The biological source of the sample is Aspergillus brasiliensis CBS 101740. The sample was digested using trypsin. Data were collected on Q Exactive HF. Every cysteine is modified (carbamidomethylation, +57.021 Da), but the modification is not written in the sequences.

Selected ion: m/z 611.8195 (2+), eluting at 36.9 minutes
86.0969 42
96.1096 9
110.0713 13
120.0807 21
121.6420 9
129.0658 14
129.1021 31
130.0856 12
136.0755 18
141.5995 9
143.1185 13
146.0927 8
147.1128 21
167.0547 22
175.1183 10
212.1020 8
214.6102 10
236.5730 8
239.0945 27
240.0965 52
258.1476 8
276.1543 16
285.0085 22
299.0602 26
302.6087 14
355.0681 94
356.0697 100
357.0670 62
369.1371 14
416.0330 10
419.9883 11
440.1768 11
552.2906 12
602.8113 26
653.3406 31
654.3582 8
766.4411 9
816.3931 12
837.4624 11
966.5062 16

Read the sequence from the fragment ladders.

The precursor appears at m/z 611.8195 with charge 2+; its neutral mass is 1221.624 Da.

The y ions, taken from the C-terminus, build up from water plus a proton (19.018):
y1 147.1128: +128.0950 = K
y2 276.1543: +129.0415 = E
y4 552.2906: +276.1363 = possibly L/I + Y (order not shown)
y5 653.3406: +101.0500 = T
y6 766.4411: +113.1005 = L/I
y7 837.4624: +71.0213 = A
y8 966.5062: +129.0438 = E
Final y -> MH+: 256.13 = maybe Q + Q

Result: [gap 256.13]EALT[gap 276.1363]EK, incomplete where a mass is shown. Read L as L or I.

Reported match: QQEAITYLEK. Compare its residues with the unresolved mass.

QQ accounts for the 256.13 gap (calc. 256.117).
YL accounts for the 276.1363 gap (calc. 276.147).
The peptide's calculated mass is 1221.624 Da.

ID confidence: 99%
Peak identities: imm. L/I 86.0969 | y1-H2O+ 129.1021 | y1-NH3+ 130.0856 | imm. Y 136.0755 | y1+ 147.1128 | b2-NH3+ 240.0965 | y2-H2O+ 258.1476 | y2+ 276.1543 | b3-NH3+ 369.1371 | b4-NH3+ 440.1768 | y4+ 552.2906 | precursor-H2O++ 602.8113 | y5+ 653.3406 | y6+ 766.4411 | b7-H2O+ 816.3931 | y7+ 837.4624 | y8+ 966.5062